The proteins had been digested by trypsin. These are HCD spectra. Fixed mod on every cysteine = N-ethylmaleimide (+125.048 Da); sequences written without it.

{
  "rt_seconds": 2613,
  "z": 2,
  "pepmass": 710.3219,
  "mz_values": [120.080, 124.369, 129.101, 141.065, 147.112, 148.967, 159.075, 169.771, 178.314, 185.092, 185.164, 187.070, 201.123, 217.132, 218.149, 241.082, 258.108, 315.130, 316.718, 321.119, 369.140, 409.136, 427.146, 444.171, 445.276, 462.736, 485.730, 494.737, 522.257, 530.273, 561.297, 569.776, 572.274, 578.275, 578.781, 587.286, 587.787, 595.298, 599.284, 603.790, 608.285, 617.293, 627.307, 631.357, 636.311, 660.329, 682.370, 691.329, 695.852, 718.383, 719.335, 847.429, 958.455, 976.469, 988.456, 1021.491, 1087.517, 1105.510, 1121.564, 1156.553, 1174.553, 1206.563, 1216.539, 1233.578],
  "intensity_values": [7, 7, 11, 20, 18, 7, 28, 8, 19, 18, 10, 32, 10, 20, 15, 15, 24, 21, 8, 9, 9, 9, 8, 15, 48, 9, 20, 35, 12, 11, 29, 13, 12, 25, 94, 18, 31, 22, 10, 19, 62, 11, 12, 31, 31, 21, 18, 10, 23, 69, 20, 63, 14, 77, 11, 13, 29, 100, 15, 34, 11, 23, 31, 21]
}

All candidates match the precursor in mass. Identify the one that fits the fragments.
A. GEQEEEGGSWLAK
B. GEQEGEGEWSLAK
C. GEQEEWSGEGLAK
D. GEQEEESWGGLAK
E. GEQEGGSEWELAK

Choice D (GEQEEESWGGLAK).

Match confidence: 0.99
What each peak is: y1 147.112; y2 218.149; y5 445.276; y6 631.357; y7 718.383; y8 847.429; y9 976.469; y10 1105.510; y11 1233.578; y11++ 617.293; b2 187.070; b3 315.130; b4 444.171; y1-H2O 129.101; y2-NH3 201.123; y9-H2O 958.455; y11-NH3 1216.539; y11-H2O++ 608.285; b4-NH3 427.146; a2 159.075; internal EQ 258.108